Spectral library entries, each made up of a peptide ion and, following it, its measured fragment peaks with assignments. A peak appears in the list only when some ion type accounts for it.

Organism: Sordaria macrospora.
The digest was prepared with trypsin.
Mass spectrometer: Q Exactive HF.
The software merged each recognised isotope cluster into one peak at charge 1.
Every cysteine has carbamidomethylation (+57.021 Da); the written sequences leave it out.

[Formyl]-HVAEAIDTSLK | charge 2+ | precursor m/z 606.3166
84.082 9 imm. K-NH3
86.097 32 imm. L/I
110.072 31 imm. H
129.103 19 y1-H2O
130.086 10 y1-NH3
147.113 18 y1
166.061 100 b1
237.135 26 a2
260.197 8 y2
265.130 53 b2
336.167 17 b3
347.229 8 y3
448.277 18 y4
465.210 9 b4
536.247 12 b5
563.306 11 y5
747.432 11 y7
876.470 15 y8
947.506 45 y9
1046.566 9 y10
Probability: 90%

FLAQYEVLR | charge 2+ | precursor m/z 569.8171
84.045 10 imm. E-H2O
86.097 100 imm. L/I
101.072 7 imm. Q
120.081 93 imm. F
136.076 39 imm. Y
175.120 23 y1
233.165 48 a2
261.160 28 b2
496.291 14 y8 2+
679.382 22 y5
807.438 15 y6
878.475 53 y7
Probability: 99%

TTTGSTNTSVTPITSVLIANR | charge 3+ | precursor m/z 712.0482
175.108 10 a2
175.120 9 y1
183.150 34 int(PI-CO)
203.103 12 b2
211.145 14 int(PI)
272.133 8 y2-NH3
286.140 8 b3-H2O
289.163 11 y2
294.181 12 int(TPI-H2O)
312.192 18 int(TPI)
360.199 28 y3
473.284 53 y4
586.369 94 y5
685.437 25 y6
772.470 46 y7
833.366 10 b9-H2O
851.385 7 b9
873.517 89 y8
932.431 9 b10-H2O
986.608 16 y9
1033.484 18 b11-H2O
1065.639 8 y10-H2O
1083.655 100 y10
1130.535 9 b12-H2O
1184.704 15 y11
Probability: 99%

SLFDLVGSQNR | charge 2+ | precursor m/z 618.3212
173.129 45 a2
175.120 10 y1
201.124 30 b2
233.165 11 int(LF-CO)
261.160 7 int(LF)
263.103 10 int(FD)
376.189 15 int(LFD)
445.207 9 b4-H2O
463.220 16 b4
504.256 8 y4
561.275 100 y5
660.345 76 y6
773.434 28 y7
888.456 34 y8
1035.522 33 y9
Probability: 99%